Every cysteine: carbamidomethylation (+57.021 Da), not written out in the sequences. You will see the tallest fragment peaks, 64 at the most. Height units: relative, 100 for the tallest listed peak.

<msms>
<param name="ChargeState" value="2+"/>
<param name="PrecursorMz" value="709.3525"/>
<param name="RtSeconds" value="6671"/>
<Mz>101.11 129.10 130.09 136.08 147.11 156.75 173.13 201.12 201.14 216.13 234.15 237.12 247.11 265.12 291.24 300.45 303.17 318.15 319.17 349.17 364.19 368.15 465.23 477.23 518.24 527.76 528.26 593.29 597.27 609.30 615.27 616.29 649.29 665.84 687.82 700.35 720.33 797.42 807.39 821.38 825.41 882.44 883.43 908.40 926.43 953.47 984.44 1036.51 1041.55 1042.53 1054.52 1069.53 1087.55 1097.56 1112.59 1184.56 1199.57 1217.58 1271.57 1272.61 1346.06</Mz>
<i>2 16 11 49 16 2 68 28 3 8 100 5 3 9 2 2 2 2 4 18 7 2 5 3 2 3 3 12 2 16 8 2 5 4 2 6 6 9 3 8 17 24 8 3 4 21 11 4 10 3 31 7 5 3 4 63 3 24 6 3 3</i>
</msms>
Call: no peptide assigned
Observed mass: 1416.690 Da

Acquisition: The sample under study is from Arabidopsis thaliana. SDS-PAGE band excised, reduced (DTT), alkylated (iodoacetamide), in-gel trypsin digest; nanoLC C18 (Easy-nLC 1000) coupled to Q Exactive Plus, positive mode, DDA top10 HCD. Conditions of this sample: extract: in-gel trypsin digest. The peptides come from proteins digested with trypsin.